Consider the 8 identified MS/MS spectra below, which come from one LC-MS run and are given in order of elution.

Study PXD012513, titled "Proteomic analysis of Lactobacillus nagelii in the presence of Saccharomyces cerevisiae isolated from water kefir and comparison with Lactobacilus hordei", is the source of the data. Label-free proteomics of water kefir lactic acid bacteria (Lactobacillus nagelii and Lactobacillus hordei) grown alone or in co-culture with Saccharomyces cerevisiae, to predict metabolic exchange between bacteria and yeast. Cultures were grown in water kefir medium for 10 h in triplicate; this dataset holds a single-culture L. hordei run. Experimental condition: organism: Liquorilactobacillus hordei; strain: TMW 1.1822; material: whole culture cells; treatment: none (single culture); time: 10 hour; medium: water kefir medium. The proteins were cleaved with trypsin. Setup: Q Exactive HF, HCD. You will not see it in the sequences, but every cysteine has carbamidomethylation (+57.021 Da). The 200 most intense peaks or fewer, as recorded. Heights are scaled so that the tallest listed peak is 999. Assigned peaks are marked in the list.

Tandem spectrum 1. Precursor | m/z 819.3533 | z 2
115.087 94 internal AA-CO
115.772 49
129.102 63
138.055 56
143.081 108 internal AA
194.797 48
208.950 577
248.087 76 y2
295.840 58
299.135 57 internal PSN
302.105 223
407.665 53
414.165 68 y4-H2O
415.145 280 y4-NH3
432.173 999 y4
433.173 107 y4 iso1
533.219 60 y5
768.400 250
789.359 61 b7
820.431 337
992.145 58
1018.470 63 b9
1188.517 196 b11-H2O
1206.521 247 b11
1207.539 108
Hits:
  MKEEEAATQSTPSND [strong]
Elemental formula: C64H104N18O30S
Error: +2.1 ppm
Bond coverage: 5 of 14
Protein's organism: Liquorilactobacillus hordei
Precursor neutral mass: 1636.692 Da
Order not shown by the fragments: M1-A7, T8-Q9, P12-S13, N14-D15

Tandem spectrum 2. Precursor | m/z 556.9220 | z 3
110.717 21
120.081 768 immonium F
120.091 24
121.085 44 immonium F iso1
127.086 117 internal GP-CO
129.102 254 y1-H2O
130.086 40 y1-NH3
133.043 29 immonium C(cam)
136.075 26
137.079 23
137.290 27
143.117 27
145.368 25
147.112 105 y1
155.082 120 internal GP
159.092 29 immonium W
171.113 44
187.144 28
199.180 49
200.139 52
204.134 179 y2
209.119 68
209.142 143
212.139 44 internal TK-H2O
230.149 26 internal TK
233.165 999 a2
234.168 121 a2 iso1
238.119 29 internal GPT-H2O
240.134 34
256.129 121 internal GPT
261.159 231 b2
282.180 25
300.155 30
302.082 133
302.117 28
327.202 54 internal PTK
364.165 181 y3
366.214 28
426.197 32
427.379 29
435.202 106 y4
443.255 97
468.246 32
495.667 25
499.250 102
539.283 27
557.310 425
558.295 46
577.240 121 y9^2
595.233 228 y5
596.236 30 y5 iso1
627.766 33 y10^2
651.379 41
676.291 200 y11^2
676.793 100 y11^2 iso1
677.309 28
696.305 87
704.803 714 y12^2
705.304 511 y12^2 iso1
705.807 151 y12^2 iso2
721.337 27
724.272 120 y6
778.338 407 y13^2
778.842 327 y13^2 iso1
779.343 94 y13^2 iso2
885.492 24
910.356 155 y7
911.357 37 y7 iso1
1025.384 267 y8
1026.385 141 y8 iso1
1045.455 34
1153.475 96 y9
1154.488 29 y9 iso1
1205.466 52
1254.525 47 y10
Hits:
  IFGPTKDWECACGK [very strong]
Elemental formula: C73H109N19O22S2
Error: +0.3 ppm
Bond coverage: 13 of 13
Precursor neutral mass: 1667.744 Da
Order not shown by the fragments: none

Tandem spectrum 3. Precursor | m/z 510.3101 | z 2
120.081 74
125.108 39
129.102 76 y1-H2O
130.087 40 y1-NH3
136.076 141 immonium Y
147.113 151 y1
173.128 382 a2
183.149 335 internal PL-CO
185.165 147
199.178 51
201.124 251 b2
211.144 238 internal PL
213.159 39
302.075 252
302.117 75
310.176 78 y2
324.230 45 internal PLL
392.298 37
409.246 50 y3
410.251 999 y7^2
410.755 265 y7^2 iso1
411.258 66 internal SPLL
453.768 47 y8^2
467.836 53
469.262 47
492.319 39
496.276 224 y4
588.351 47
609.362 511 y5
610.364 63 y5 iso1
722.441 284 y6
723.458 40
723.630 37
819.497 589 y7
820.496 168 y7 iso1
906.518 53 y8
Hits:
  LSPLLSVYK [very strong]
Elemental formula: C49H82N10O13
Error: -0.6 ppm
Bond coverage: 8 of 8
Precursor neutral mass: 1018.606 Da
Order not shown by the fragments: none

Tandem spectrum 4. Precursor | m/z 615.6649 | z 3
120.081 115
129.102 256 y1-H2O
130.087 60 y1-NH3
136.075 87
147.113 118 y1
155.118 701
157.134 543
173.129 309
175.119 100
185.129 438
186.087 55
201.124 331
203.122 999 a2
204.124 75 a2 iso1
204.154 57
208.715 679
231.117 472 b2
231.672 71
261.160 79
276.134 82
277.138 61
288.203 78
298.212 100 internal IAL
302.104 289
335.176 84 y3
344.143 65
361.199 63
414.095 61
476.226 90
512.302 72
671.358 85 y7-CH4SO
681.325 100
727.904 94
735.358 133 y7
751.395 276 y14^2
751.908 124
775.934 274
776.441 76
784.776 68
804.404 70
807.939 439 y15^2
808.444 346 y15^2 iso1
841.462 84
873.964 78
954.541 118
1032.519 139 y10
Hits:
  VMIALREPSLGPVM(ox)GMK [strong]
Elemental formula: C80H141N21O22S3
Error: +0.4 ppm
Bond coverage: 6 of 16
Protein's organism: Liquorilactobacillus hordei
Precursor neutral mass: 1843.973 Da
Order not shown by the fragments: V1-M2, A4-E7, P8-L10, G11-M14, G15-M16

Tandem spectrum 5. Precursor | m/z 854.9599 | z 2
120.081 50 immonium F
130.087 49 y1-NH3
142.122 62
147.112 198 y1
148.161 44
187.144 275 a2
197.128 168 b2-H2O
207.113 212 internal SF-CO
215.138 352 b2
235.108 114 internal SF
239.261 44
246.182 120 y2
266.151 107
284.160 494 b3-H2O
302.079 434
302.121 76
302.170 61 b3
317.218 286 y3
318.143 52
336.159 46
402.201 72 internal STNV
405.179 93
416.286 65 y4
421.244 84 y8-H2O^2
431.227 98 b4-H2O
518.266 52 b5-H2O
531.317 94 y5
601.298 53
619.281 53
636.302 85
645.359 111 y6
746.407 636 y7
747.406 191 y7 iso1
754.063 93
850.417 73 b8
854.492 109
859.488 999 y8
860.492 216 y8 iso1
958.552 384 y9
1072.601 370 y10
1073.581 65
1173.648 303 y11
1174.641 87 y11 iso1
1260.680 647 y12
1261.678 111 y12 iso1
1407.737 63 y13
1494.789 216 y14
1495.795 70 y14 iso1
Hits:
  ITSFSTNVLTNDVAVK [very strong]
Elemental formula: C75H125N19O26
Error: +0.5 ppm
Bond coverage: 14 of 15
Protein's organism: Liquorilactobacillus hordei
Precursor neutral mass: 1707.905 Da
Order not shown by the fragments: I1-T2

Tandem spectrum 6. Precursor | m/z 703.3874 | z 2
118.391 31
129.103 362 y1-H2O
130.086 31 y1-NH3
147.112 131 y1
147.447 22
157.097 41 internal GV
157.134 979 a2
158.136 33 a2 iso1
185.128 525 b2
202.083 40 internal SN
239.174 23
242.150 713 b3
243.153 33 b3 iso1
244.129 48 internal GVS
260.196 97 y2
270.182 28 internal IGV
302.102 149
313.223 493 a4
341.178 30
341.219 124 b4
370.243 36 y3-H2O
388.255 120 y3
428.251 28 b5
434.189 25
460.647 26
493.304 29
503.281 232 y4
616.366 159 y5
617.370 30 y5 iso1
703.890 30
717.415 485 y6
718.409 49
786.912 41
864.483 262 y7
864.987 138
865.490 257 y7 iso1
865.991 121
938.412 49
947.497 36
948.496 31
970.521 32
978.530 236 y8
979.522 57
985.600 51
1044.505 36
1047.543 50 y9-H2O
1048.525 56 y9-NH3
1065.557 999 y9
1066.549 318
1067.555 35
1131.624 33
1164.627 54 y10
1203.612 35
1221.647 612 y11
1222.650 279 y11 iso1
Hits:
  AIGVSNFTLDQIK [very strong]
Elemental formula: C63H104N16O20
Error: -0.7 ppm
Bond coverage: 11 of 12
Protein's organism: Liquorilactobacillus hordei
Precursor neutral mass: 1404.760 Da
Order not shown by the fragments: A1-I2

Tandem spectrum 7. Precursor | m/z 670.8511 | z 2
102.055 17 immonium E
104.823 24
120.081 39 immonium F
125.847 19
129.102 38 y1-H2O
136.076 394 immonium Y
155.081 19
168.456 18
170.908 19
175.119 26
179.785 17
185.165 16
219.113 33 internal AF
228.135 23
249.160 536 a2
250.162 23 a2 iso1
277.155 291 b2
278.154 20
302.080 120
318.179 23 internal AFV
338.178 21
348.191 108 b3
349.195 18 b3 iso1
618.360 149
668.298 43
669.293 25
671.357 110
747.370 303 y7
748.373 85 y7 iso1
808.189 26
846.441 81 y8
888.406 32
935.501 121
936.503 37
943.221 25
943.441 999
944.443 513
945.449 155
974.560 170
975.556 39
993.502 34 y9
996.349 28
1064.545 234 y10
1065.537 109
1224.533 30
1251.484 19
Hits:
  YLAFVPMSGVEK [strong]
Elemental formula: C63H97N13O17S
Error: +2.3 ppm
Bond coverage: 4 of 11
Protein's organism: Liquorilactobacillus hordei
Precursor neutral mass: 1339.688 Da
Order not shown by the fragments: Y1-L2, P6-K12

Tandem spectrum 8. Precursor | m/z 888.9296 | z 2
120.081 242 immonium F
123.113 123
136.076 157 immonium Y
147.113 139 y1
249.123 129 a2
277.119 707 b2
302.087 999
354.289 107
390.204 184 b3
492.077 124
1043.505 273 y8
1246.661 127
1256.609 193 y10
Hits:
  FELMNVNYIDDYLK [strong]
Elemental formula: C82H121N17O25S
Error: +0.4 ppm
Bond coverage: 5 of 13
Protein's organism: Liquorilactobacillus hordei
Precursor neutral mass: 1775.845 Da
Order not shown by the fragments: F1-E2, N5-V6, N7-L13